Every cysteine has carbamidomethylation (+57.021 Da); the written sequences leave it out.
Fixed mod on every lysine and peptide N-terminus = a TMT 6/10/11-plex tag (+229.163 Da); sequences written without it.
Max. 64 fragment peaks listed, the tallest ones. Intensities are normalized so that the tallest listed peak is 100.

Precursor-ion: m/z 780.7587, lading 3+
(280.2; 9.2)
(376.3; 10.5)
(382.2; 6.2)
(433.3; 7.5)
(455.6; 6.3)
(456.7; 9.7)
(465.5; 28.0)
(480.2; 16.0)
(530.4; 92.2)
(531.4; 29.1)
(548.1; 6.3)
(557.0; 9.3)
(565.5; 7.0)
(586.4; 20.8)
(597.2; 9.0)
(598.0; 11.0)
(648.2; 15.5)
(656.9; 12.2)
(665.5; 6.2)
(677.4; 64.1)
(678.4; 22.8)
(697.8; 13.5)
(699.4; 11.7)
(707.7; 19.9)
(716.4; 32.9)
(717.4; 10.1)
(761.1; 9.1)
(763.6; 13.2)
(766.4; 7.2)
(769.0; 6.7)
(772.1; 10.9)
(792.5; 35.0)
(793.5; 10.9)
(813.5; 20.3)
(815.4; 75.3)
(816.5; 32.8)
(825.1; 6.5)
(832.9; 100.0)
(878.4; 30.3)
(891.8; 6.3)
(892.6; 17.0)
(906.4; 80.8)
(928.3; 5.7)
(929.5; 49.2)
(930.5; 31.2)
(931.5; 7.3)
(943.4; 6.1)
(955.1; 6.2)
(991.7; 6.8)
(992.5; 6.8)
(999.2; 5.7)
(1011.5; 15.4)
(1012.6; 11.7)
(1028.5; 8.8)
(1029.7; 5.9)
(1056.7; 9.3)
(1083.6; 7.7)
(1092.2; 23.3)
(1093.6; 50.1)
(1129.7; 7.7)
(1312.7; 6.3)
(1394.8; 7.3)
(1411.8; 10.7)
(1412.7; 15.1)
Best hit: DAQGDVPVTVTVHDFPGK (confidence 99%)
Mods: only the fixed ones
Elemental formula: C99[13C]8H168N24[15N]2O32
Monoisotopic mass: 2339.2527 Da
Precursor mass error: +0.7 ppm
Explained intensity: 66%
Bond coverage: 12 of 17
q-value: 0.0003
Protein: Complement C3 (C3, P01024)
Species: Homo sapiens
Residues the ladder does not order: D1-D5, P7-V8
Assignments: y1+ 376.3 | y2+ 433.3 | y6++ 465.5 | y3+ 530.4 | y3+ iso1 531.4 | b9++ 557.0 | y8++ 565.5 | y10++ 665.5 | y4+ 677.4 | y4+ iso1 678.4 | b5-NH3+ 699.4 | b5+ 716.4 | b5+ iso1 717.4 | y12++ 763.6 | y5+ 792.5 | y5+ iso1 793.5 | b6+ 815.4 | b6+ iso1 816.5 | b14++ 832.9 | b15++ 906.4 | y6+ 929.5 | y6+ iso1 930.5 | b8+ 1011.5 | b8+ iso1 1012.6 | y7+ 1028.5 | y7+ iso1 1029.7 | y8+ 1129.7 | b11+ 1312.7 | b12-NH3+ 1394.8 | b12+ or y11-NH3+ 1411.8

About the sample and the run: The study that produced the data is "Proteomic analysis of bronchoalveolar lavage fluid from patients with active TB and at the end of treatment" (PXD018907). Sample source (organism): Homo sapiens. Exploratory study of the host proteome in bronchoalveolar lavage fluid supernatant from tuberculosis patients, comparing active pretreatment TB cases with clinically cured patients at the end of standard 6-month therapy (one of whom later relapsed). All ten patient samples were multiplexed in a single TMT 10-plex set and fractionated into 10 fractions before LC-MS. BALF supernatant filtered, concentrated, albumin/IgG depleted, acetone precipitated, FASP trypsin digestion, TMT 10-plex labelling, pooled, C18 StageTip high-pH fractionation (10 fractions); nanoLC C18, Orbitrap Fusion Lumos, positive DDA SPS-MS3. Recorded for this sample: material: bronchoalveolar lavage fluid supernatant; mixed groups: active TB pretreatment and end of treatment in one TMT set; extract: albumin and IgG depleted, C18 StageTip fractionated peptides; fraction: fraction 3. Cleaved with trypsin. Measured on Orbitrap Fusion Lumos (CID). Fragment masses are of low resolution, good to about 0.5 m/z.